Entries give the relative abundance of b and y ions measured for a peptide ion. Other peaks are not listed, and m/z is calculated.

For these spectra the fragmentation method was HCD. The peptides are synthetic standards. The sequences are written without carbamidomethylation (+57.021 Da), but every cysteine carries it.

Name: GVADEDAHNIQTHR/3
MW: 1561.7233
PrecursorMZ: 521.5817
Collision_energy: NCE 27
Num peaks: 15
157.0972 11 b2
175.1190 2 y1
228.1343 2 b3
413.2256 2 y3
453.2386 3 y7^2
488.7572 5 y8^2
541.2841 3 y4
546.2707 4 y9^2
610.7920 10 y10^2
654.3682 2 y5
668.3054 24 y11^2
694.8131 4 b13^2
703.8240 100 y12^2
768.4111 4 y6
905.4700 2 y7

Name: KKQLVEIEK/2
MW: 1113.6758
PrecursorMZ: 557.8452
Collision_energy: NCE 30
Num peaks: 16
147.1128 47 y1
257.1972 31 b2
276.1554 32 y2
385.2558 13 b3
389.2395 21 y3
484.7924 39 b8^2
493.7977 55 y8^2
518.2820 11 y4
597.4083 12 b5
617.3505 25 y5
726.4509 21 b6
730.4345 40 y6
839.5349 25 b7
858.4931 100 y7
968.5775 41 b8
986.5881 59 y8

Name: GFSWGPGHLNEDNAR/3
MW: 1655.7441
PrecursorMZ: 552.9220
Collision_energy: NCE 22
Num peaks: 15
205.0972 17 b2
292.1292 11 b3
360.1990 2 y3
475.2259 1 y4
478.2085 1 b4
484.7309 2 y8^2
513.2416 1 y9^2
535.2300 2 b5
561.7679 26 y10^2
590.2787 100 y11^2
604.2686 2 y5
683.3184 41 y12^2
718.3115 6 y6
726.8344 81 y13^2
831.3955 2 y7